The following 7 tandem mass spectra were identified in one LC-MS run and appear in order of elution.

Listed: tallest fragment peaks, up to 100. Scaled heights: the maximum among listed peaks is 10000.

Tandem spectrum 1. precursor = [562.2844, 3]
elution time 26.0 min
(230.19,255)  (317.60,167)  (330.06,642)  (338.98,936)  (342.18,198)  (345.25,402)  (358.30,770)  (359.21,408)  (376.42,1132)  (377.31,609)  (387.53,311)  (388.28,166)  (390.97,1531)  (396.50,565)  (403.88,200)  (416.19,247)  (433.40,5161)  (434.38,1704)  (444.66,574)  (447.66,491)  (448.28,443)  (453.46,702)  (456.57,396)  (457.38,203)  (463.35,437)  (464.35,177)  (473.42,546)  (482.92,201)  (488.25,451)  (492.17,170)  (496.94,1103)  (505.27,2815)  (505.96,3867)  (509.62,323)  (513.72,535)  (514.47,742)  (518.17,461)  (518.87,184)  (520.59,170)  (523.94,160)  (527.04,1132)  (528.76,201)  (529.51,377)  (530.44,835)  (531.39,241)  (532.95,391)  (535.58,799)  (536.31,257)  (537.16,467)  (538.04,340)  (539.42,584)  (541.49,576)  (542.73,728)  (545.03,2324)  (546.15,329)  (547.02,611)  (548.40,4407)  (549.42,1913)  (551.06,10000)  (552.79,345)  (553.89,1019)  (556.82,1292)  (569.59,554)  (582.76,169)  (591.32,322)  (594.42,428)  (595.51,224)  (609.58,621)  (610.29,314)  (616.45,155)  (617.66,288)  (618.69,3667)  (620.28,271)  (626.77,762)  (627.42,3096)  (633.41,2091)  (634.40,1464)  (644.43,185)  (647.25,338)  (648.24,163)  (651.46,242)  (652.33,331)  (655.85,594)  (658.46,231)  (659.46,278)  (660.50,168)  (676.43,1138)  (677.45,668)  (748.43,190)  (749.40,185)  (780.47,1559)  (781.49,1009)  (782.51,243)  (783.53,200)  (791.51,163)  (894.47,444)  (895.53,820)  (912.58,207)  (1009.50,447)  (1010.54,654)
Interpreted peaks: 376.42 y1+ | 433.40 y2+ | 548.40 y3+ | 676.43 y4+ | 338.98 y4++ | 791.51 y5+ | 527.04 y7++ | 633.41 b3+ | 780.47 b4+ | 390.97 b4++ | 894.47 b5+ | 1009.50 b6+ | 530.44 y3-H2O+ | 658.46 y4-H2O+ | 659.46 y4-NH3+ | 505.27 b2+ or b6++ | 434.38 y2+ isotope | 549.42 y3+ isotope | 781.49 b4+ isotope
Top hit: [TMT6plex]-QFQM[Oxidation]NDQDGK[TMT6plex]
Certainty: 99%
Molecular formula: C65[13C]8H115N17[15N]2O24S | Calculated mass: 1683.8292 Da | Mass error: +1.3 ppm | Matched intensity: 34% | Bonds covered: 7 of 9 | Source protein: Protein PRRC2B (PRRC2B, Q5JSZ5) | Position in protein: 318-327 | Precursor neutral mass: 1683.831 Da

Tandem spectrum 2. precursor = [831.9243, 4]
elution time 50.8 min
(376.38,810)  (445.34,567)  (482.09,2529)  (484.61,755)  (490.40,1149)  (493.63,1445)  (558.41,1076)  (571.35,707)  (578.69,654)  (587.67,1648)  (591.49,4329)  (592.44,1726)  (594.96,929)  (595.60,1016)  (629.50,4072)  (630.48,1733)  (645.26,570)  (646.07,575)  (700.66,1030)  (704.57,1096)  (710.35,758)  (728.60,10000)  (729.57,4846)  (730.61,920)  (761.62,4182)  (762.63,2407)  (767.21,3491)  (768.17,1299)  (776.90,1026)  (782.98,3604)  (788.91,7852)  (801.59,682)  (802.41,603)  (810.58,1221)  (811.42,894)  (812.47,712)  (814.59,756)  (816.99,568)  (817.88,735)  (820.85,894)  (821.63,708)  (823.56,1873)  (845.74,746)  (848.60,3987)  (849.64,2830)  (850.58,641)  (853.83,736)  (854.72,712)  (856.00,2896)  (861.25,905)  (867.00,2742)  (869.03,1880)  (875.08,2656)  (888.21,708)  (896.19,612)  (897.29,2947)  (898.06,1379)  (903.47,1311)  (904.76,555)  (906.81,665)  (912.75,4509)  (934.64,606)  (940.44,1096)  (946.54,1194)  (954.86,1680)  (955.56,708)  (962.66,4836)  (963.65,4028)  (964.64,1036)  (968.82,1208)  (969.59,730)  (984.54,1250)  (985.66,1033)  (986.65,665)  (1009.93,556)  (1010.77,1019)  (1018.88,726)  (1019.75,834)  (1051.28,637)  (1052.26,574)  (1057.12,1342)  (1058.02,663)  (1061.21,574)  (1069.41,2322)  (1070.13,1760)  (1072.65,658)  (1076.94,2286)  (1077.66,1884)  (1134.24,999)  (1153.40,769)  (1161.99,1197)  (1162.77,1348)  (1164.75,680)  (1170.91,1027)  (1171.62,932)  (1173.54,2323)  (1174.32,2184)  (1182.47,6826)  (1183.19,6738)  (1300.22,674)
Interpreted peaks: 376.38 y1+ | 490.40 y2+ | 591.49 y3+ | 704.57 y4+ | 761.62 y5+ | 848.60 y6+ | 985.66 y7+ | 493.63 y7++ | 1072.65 y8+ | 587.67 y9++ | 897.29 y15++ | 954.86 y16++ | 1069.41 y18++ | 1182.47 y20++ | 445.34 b2+ | 558.41 b3+ | 629.50 b4+ | 728.60 b5+ | 962.66 b7+ | 482.09 b7++ | 594.96 b9++ | 767.21 b12++ | 904.76 b15++ | 968.82 b16++ | 1076.94 b18++ | 1170.91 b20++ | 934.64 a7+ | 592.44 y3+ isotope | 630.48 b4+ isotope | 729.57 b5+ isotope | 762.63 y5+ isotope | 986.65 y7+ isotope
Top hit: [TMT6plex]-SQLAVPHPETQDSSTQTDTSHSGITNK[TMT6plex]
Certainty: 99%
Molecular formula: C133[13C]8H228N38[15N]2O52 | Calculated mass: 3323.6635 Da | Mass error: +1.4 ppm | Matched intensity: 45% | Bonds covered: 19 of 26 | Source protein: Sperm-associated antigen 5 (SPAG5, Q96R06) | Position in protein: 457-483 | Precursor neutral mass: 3323.668 Da

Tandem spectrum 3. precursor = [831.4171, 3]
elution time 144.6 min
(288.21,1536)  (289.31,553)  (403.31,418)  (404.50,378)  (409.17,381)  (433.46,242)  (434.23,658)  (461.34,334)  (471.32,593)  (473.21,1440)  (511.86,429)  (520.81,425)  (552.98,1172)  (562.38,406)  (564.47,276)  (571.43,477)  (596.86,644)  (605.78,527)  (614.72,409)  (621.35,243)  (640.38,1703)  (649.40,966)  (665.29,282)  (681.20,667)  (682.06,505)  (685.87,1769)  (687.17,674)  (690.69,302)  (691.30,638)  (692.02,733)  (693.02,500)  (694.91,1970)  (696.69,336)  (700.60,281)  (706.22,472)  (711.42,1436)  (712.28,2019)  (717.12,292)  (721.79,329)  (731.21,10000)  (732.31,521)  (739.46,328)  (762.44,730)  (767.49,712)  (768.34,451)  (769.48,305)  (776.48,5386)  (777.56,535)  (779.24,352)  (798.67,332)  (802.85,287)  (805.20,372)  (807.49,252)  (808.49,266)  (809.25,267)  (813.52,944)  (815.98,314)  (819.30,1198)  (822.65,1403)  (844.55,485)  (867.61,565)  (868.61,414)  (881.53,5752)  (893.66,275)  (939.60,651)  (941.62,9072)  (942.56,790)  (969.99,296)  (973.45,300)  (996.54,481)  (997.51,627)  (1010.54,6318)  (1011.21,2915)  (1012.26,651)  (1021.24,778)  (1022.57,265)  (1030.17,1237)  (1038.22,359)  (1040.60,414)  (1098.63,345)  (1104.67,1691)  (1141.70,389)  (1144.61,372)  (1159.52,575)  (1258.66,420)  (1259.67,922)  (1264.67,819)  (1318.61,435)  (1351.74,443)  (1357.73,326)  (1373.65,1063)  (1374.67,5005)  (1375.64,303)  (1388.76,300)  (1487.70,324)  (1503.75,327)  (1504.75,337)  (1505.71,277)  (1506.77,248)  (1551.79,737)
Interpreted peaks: 434.23 y3+ | 731.21 y6+ | 844.55 y7+ | 941.62 y8+ | 1104.67 y9+ | 552.98 y9++ | 1264.67 y10+ | 1351.74 y11+ | 739.46 b5+ | 939.60 b7+ | 1040.60 b8+ | 1141.70 b9+ | 1388.76 b11+ | 694.91 b11++ | 1551.79 b12+ | 776.48 b12++ | 881.53 b14++ | 1030.17 b17++ | 808.49 b6-H2O+ | 1022.57 b8-H2O+ | 685.87 b11-H2O++ | 711.42 a5+ | 732.31 y6+ isotope | 942.56 y8+ isotope
Top hit: [TMT6plex]-HGDSISITTSC[Carbamidomethyl]YPLPSIC[Carbamidomethyl]VR
Certainty: 99%
Molecular formula: C104[13C]4H175N28[15N]O34S2 | Calculated mass: 2491.2402 Da | Mass error: -4.3 ppm | Matched intensity: 46% | Bonds covered: 10 of 19 | Source protein: NAD kinase (NADK, O95544) | Position in protein: 392-411 | Precursor neutral mass: 2491.229 Da

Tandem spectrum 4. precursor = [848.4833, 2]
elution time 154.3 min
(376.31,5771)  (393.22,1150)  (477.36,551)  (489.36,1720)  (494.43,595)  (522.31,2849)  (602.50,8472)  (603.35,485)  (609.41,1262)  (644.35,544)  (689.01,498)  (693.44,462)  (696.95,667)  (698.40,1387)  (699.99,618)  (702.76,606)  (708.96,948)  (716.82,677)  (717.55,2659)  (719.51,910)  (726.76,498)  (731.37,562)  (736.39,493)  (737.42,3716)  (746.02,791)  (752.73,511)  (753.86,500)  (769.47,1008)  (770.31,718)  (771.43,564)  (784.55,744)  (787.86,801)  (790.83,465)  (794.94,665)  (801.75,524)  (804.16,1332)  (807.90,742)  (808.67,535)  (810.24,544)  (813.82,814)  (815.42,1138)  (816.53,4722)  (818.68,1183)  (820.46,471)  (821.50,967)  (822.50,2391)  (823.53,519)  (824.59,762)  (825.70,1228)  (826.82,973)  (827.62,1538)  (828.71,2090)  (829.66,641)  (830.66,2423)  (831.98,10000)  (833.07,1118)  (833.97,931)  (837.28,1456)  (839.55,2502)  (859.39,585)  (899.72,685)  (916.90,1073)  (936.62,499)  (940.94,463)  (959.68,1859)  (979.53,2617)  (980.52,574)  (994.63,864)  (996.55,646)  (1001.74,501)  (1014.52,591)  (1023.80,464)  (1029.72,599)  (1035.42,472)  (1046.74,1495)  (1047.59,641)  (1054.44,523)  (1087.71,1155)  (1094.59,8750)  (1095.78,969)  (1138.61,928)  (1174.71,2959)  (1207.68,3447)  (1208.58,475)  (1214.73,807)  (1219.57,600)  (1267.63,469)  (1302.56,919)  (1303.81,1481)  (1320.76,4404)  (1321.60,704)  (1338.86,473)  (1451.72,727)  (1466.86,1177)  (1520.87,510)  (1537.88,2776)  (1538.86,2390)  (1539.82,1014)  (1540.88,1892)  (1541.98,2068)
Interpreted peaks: 376.31 y1+ | 489.36 y2+ | 602.50 y3+ | 717.55 y4+ | 959.68 y6+ | 1087.71 y7+ | 1174.71 y8+ | 1303.81 y9+ | 393.22 b1+ | 522.31 b2+ | 609.41 b3+ | 737.42 b4+ | 979.53 b6+ | 1094.59 b7+ | 1207.68 b8+ | 1320.76 b9+ | 719.51 b4-H2O+ | 494.43 a2+ | 822.50 a5+ | 839.55 prec-H2O++ | 603.35 y3+ isotope | 980.52 b6+ isotope | 1095.78 b7+ isotope | 1208.58 b8+ isotope | 1321.60 b9+ isotope
Top hit: [TMT6plex]-YESQIEDLIK[TMT6plex]
Certainty: 99%
Molecular formula: C71[13C]8H128N14[15N]2O24 | Calculated mass: 1694.9496 Da | Mass error: +1.4 ppm | Matched intensity: 45% | Bonds covered: 8 of 9 | Source protein: E3 SUMO-protein ligase KIAA1586 (KIAA1586, Q9HCI6) | Position in protein: 574-583 | Precursor neutral mass: 1694.952 Da

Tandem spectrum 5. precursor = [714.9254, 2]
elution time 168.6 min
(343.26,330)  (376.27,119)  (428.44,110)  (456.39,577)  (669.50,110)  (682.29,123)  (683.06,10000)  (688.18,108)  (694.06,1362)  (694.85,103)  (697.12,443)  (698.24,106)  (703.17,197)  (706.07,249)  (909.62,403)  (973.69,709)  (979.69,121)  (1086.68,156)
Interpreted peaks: 973.69 y9+ | 343.26 b1+ | 456.39 b2+ | 979.69 b7+ | 428.44 a2+ | 706.07 prec-H2O++
Top hit: [TMT6plex]-LIPEALLAGM[Oxidation]R
Certainty: 90%
Molecular formula: C61[13C]4H114N15[15N]O17S | Calculated mass: 1427.8373 Da | Mass error: -0.7 ppm | Matched intensity: 14% | Bonds covered: 3 of 10 | Source protein: BEN domain-containing protein 3 (BEND3, Q5T5X7) | Position in protein: 77-87 | Precursor neutral mass: 1427.836 Da

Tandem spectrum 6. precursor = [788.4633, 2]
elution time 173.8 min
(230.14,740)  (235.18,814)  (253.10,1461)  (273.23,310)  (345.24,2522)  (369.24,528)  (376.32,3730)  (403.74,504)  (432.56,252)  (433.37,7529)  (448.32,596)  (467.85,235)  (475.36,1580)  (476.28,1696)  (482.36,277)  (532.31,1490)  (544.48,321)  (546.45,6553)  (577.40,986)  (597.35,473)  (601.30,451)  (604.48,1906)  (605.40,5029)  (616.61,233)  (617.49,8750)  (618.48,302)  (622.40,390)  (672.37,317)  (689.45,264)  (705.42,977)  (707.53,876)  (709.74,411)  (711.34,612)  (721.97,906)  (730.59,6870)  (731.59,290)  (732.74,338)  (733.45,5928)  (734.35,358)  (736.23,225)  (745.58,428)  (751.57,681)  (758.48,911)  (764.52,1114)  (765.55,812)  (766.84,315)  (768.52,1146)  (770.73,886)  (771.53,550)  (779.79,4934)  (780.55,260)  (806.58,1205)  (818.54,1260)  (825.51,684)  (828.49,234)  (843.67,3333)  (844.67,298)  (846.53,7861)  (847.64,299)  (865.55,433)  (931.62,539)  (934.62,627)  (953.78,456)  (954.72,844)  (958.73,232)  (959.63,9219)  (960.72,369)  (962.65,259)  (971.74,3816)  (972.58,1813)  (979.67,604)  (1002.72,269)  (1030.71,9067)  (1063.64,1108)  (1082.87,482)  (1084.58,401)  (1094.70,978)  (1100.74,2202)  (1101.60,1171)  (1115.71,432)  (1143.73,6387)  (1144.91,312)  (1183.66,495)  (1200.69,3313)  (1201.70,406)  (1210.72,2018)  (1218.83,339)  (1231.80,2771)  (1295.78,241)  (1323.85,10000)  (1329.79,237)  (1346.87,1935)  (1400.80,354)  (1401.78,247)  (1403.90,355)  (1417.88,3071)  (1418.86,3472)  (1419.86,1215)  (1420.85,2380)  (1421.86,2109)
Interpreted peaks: 376.32 y1+ | 433.37 y2+ | 546.45 y3+ | 617.49 y4+ | 730.59 y5+ | 843.67 y6+ | 971.74 y7+ | 1100.74 y8+ | 1231.80 y9+ | 616.61 y9++ | 345.24 b1+ | 476.28 b2+ | 605.40 b3+ | 733.45 b4+ | 846.53 b5+ | 959.63 b6+ | 1030.71 b7+ | 1143.73 b8+ | 1200.69 b9+ | 954.72 y7-NH3+ | 828.49 b5-H2O+ | 1183.66 b9-NH3+ | 448.32 a2+ | 577.40 a3+ | 705.42 a4+ | 818.54 a5+ | 931.62 a6+ | 1115.71 a8+ | 779.79 prec-H2O++ | 618.48 y4+ isotope | 731.59 y5+ isotope | 734.35 b4+ isotope | 844.67 y6+ isotope | 847.64 b5+ isotope | 960.72 b6+ isotope | 972.58 y7+ isotope | 1101.60 y8+ isotope | 1144.91 b8+ isotope | 1201.70 b9+ isotope
Top hit: [TMT6plex]-DMEQLLALGK[TMT6plex]
Certainty: 99%
Molecular formula: C64[13C]8H124N14[15N]2O20S | Calculated mass: 1574.9108 Da | Mass error: +0.8 ppm | Matched intensity: 66% | Bonds covered: 9 of 9 | Precursor neutral mass: 1574.912 Da

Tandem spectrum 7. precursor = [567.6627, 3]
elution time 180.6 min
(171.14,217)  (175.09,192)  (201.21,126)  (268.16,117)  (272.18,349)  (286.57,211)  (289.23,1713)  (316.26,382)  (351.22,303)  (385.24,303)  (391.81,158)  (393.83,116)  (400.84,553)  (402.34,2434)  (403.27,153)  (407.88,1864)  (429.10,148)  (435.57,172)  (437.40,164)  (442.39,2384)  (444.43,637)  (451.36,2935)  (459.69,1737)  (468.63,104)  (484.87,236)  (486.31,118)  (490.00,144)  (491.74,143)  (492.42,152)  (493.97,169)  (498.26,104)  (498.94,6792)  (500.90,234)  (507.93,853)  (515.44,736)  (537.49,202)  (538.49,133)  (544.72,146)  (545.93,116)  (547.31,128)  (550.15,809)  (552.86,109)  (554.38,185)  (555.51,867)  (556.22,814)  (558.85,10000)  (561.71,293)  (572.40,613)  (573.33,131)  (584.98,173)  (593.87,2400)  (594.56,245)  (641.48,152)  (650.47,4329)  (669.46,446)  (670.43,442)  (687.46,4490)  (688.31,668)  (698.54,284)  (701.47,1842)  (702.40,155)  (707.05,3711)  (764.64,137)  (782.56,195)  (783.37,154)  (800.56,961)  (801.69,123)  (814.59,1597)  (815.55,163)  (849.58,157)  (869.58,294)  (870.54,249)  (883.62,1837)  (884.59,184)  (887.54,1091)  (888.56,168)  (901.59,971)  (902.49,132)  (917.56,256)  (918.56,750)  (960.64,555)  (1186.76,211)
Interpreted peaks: 289.23 y2+ | 402.34 y3+ | 515.44 y4+ | 687.46 y6+ | 800.56 y7+ | 400.84 y7++ | 887.54 y8+ | 500.90 y9++ | 701.47 b4+ | 814.59 b5+ | 407.88 b5++ | 901.59 b6+ | 451.36 b6++ | 507.93 b7++ | 1186.76 b9+ | 593.87 b9++ | 650.47 b10++ | 707.05 b11++ | 272.18 y2-NH3+ | 385.24 y3-NH3+ | 669.46 y6-H2O+ | 869.58 y8-H2O+ | 883.62 b6-H2O+ | 442.39 b6-H2O++ | 498.94 b7-H2O++ | 555.51 b3-NH3+ or y5-NH3+ | 561.71 prec-H2O+++ | 403.27 y3+ isotope | 688.31 y6+ isotope | 702.40 b4+ isotope | 801.69 y7+ isotope | 815.55 b5+ isotope | 888.56 y8+ isotope | 902.49 b6+ isotope
Top hit: [TMT6plex]-TLQELSIDGLLNR
Certainty: 99%
Molecular formula: C71[13C]4H130N19[15N]O24 | Calculated mass: 1699.9671 Da | Mass error: -0.5 ppm | Matched intensity: 67% | Bonds covered: 7 of 12 | Source protein: PAX3- and PAX7-binding protein 1 (PAXBP1, Q9Y5B6) | Position in protein: 794-806 | Precursor neutral mass: 1699.966 Da

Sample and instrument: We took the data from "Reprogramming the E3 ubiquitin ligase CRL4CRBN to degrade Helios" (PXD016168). organism=Homo sapiens. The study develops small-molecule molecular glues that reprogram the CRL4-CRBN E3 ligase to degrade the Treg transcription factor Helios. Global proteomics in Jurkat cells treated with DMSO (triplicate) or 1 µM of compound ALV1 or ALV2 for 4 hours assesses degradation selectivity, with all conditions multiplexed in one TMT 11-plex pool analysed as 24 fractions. Recorded for this sample: run type: fraction series; strain: Jurkat; material: cells; health: T-cell acute lymphoblastic leukemia cell line; time: 4 hours; tmt channels: vehicle (DMSO) x3, ALV1 1 µM, ALV2 1 µM; fraction: 21. Proteins were proteolysed with trypsin. The fragmentation method was CID, and the measurements were made on Orbitrap Fusion Lumos. Fragment m/z values are accurate only to about 0.5.